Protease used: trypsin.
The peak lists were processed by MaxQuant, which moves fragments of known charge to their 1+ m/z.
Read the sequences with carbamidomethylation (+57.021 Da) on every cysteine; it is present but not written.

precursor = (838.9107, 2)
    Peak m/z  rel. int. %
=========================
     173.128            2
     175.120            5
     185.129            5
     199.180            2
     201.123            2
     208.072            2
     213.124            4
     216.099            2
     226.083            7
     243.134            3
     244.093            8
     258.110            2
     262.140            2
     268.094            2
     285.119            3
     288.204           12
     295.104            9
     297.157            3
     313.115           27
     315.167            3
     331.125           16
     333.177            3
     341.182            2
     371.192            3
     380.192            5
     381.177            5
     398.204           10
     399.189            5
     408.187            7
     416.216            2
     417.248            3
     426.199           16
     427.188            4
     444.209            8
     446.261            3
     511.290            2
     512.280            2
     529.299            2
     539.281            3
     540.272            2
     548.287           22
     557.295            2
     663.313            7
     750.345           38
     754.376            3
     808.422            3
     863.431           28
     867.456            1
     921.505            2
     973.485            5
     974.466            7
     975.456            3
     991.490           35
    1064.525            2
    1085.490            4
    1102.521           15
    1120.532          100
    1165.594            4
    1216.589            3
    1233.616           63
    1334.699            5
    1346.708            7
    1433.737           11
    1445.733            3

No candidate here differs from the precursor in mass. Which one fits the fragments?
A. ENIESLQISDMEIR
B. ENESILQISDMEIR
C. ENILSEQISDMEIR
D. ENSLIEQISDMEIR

ENSLIEQISDMEIR, option D.

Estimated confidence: 99%
Ion assignments:
y9: 1120.532
y10: 1233.616
y6: 750.345
y8: 991.490
y7: 863.431
b3-H2O: 313.115
y4: 548.287
b4-H2O: 426.199
b3: 331.125
y9-H2O: 1102.521
y2: 288.204
y12: 1433.737
b4: 444.209
b2: 244.093
y11: 1346.708
b2-H2O: 226.083
y8-NH3: 974.466
y5: 663.313
y1: 175.120
y8-H2O: 973.485
int(IEQ): 371.192
b5-H2O: 539.281
int(NSL): 315.167
int(IE): 243.134
y10-NH3: 1216.589
y3: 417.248
int(NSL-H2O): 297.157
a4: 416.216
int(SL): 201.123
int(SL-CO): 173.128
b5: 557.295
int(EQ): 258.110
a2: 216.099
b5-NH3: 540.272
a5: 529.299